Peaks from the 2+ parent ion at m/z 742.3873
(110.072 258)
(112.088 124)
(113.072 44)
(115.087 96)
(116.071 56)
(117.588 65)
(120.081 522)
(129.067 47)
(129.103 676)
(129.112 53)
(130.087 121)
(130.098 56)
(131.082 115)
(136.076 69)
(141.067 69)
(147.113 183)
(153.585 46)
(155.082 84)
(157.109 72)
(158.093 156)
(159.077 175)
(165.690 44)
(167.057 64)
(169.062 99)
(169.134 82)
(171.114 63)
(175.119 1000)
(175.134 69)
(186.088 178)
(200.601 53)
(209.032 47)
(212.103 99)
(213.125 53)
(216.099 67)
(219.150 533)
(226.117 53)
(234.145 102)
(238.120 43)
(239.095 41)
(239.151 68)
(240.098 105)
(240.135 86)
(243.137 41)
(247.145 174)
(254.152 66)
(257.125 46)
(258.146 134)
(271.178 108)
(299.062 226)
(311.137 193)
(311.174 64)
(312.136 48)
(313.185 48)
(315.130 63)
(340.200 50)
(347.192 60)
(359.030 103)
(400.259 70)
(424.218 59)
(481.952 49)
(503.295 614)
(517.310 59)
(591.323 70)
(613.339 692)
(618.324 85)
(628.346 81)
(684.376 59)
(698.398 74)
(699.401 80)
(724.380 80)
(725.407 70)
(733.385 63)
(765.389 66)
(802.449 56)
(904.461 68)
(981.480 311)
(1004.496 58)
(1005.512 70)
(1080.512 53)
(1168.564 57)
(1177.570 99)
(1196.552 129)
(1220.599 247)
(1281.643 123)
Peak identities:
175.119	y1 +R
503.295	y5
618.324	y6 +D
765.389	y7 +F
247.145	b2 +FV
981.480	b8
157.109	y1-H2O
158.093	y1-NH3
271.178	y2-NH3
904.461	y8-NH3
1005.512	y9-NH3
1220.599	y11-NH3
219.150	a2
733.385	parent-H2O 2+
216.099	int. GSA
112.088	R-NH3 immonium
120.081	F immonium
Assignment: FVSQTRFDGSALR
Match confidence: 0.99
Alternative assignments: nothing close
Modified residues: none; Elemental formula: C65H102N20O20; Precursor mass error: +1.4 ppm; Matched intensity: 39%; Taxon: Nitrospira moscoviensis

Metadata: The sample derives from Nitrospira moscoviensis. Conditions of this sample: strain: M-1; genome: NZ_CP011801.1; material: cells; medium: NOB mineral salts medium with nitrite; setting: membrane bioreactor, steady state; extract: membrane protein fraction (DDM solubilised). Protease used: trypsin. Mass spectrometer used: Q Exactive.